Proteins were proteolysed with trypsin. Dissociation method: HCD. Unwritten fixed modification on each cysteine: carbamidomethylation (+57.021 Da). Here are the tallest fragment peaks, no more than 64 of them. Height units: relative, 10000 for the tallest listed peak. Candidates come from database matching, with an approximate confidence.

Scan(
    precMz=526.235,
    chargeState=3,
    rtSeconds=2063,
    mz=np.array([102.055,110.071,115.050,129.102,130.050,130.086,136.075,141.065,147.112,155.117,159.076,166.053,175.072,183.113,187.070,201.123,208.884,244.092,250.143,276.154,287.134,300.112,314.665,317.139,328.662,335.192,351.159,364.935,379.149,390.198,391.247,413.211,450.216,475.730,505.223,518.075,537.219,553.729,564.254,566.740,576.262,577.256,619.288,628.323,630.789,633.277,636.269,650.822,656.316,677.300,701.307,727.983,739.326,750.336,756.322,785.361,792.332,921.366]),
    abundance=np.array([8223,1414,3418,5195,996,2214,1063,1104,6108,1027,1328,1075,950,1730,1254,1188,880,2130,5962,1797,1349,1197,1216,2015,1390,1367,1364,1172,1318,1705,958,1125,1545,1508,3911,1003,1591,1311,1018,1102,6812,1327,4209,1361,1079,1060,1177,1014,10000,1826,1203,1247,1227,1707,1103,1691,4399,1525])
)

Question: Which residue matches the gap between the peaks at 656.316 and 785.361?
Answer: That is a gap of 129.045, so it matches glutamate (E) (residue mass 129.043).

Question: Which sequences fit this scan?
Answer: CRPLEEN(+0.98)TADNEK - high, 99%

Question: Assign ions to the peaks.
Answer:
m/z 656.316: b5
m/z 102.055: imm E
m/z 576.262: y5
m/z 147.112: y1
m/z 129.102: y1-H2O
m/z 792.332: y7
m/z 505.223: y4
m/z 130.086: y1-NH3
m/z 244.092: int(NE)
m/z 317.139: b2
m/z 677.300: y6
m/z 276.154: y2
m/z 390.198: y3
m/z 785.361: b6
m/z 921.366: y8
m/z 328.662: b5++
m/z 628.323: a5
m/z 159.076: b2++
m/z 187.070: int(AD)
m/z 300.112: b2-NH3
m/z 630.789: y11++